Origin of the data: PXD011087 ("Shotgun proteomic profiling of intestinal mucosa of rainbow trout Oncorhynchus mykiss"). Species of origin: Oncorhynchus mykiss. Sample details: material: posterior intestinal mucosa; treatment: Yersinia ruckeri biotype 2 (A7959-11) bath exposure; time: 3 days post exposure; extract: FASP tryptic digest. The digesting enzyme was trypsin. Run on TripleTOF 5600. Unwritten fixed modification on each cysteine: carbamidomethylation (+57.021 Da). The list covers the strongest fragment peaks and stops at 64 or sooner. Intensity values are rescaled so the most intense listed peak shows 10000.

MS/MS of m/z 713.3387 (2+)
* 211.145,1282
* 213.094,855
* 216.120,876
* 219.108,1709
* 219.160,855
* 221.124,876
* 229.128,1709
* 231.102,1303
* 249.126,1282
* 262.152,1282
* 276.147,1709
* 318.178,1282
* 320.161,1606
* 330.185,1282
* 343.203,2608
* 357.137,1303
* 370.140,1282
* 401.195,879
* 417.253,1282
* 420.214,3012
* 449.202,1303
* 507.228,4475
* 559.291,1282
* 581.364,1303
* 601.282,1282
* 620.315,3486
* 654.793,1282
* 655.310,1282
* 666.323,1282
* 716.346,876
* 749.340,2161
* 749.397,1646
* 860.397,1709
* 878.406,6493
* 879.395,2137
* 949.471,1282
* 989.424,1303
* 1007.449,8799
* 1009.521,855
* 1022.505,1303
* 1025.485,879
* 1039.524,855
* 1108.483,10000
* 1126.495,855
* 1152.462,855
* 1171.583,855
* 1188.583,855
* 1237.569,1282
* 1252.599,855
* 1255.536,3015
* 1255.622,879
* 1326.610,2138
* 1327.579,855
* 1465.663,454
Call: VAFTEEEISNMR 99%
Modifications: none; Formula: C60H96N16O22S; Share of listed intensity explained: 46%; Bonds covered: 6 of 11; Stretches of unproven order: A2-F3, S9-R12
Identified fragments:
- b3, 318.178
- internal-AFT, 320.161
- internal-AFTE, 449.202
- y4, 507.228
- y5, 620.315
- y11-H2O 2+, 654.793
- y7-H2O, 860.397
- y7, 878.406
- y8-H2O, 989.424
- y8, 1007.449
- y9, 1108.483
- y10-H2O, 1237.569
- y11, 1326.610